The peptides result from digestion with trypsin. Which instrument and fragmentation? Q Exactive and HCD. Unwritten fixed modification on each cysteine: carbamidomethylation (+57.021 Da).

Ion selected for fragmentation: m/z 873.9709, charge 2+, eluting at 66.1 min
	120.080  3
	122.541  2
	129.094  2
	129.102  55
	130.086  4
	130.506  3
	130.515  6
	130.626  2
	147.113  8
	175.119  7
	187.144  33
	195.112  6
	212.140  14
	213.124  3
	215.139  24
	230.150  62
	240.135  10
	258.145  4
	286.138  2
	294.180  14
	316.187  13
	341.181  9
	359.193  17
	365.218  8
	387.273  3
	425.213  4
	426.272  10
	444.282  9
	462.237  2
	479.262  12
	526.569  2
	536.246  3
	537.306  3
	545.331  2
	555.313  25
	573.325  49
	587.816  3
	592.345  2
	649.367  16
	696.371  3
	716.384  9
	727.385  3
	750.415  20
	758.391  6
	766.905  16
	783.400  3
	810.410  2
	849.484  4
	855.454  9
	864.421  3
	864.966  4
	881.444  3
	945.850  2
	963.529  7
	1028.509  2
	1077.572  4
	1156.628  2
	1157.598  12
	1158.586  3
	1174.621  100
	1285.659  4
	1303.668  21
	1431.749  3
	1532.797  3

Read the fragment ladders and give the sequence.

Neutral mass 1745.927 Da (precursor m/z 873.9709, 2+).

Starting from water plus a proton (19.018), the y series reads from the C-terminus:
y1 147.113: +128.095 = K
y2 294.180: +147.067 = F
y3 365.218: +71.038 = A
y4 479.262: +114.044 = N
y5 592.345: +113.083 = L/I
y6 649.367: +57.022 = G
y7 750.415: +101.048 = T
y8 849.484: +99.069 = V
y9 963.529: +114.045 = N
y10 1077.572: +114.043 = N
y11 1174.621: +97.049 = P
y12 1303.668: +129.047 = E
y13 1431.749: +128.081 = K
y14 1532.797: +101.048 = T
Going from the last y ion to the whole peptide (MH+): 214.14 = a gap (could be L/I + T, in either order)

Reading the b ions from the N-terminus, with a proton (1.007) as the start:
b2 215.139: +214.132 = a gap (could be L/I + T, in either order)
b3 316.187: +101.048 = T
b4 444.282: +128.095 = K
b5 573.325: +129.043 = E

Combined: [214.132 Da]TKEPNNVTGLNAFK. These steps give only the mass of each gap. L stands for leucine or isoleucine, which have the same mass.

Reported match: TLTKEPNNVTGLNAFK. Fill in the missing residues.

214.132 = TL (calculated 214.132)
Whole peptide: calculated 1745.931 Da, measured 1745.927.

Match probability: 99%
Peaks accounted for:
* 120.080 = imm(F)
* 129.102 = y1-H2O
* 130.086 = y1-NH3
* 147.113 = y1
* 187.144 = a2
* 212.140 = TK-H2O internal
* 215.139 = b2
* 230.150 = TK internal
* 240.135 = KE-H2O internal
* 258.145 = KE internal
* 294.180 = y2
* 316.187 = b3
* 341.181 = TKE-H2O internal
* 359.193 = TKE internal
* 365.218 = y3
* 425.213 = PNNV internal
* 426.272 = b4-H2O
* 444.282 = b4
* 462.237 = y4-NH3
* 479.262 = y4
* 545.331 = a5
* 555.313 = b5-H2O
* 573.325 = b5
* 587.816 = y11^2
* 592.345 = y5
* 649.367 = y6
* 716.384 = y13^2
* 727.385 = b14^2
* 750.415 = y7
* 758.391 = y14-NH3^2
* 766.905 = y14^2
* 849.484 = y8
* 864.966 = precursor-H2O^2
* 881.444 = b8-NH3
* 963.529 = y9
* 1077.572 = y10
* 1157.598 = y11-NH3
* 1174.621 = y11
* 1285.659 = y12-H2O
* 1303.668 = y12
* 1431.749 = y13
* 1532.797 = y14